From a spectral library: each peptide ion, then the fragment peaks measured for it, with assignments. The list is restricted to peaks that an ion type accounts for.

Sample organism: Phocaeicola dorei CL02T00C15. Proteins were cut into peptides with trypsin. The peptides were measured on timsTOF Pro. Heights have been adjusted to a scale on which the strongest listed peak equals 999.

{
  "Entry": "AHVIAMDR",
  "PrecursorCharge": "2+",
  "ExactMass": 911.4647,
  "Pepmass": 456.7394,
  "mz_values": [209.106, 209.138, 237.135, 273.118, 308.169, 404.161, 421.191, 421.222, 421.254, 492.224, 588.276, 605.307, 686.370, 687.349, 704.373, 841.430],
  "intensity_values": [59, 31, 68, 39, 112, 78, 90, 92, 57, 214, 32, 965, 28, 30, 999, 31],
  "label": ["b2", "int(HV-CO)", "int(HV)", "y2-NH3", "b3", "y3-NH3", "y3", "y7++", "b4", "y4", "y5-NH3", "y5", "y6-H2O", "y6-NH3", "y6", "y7"]
}
Confidence in the match: 99%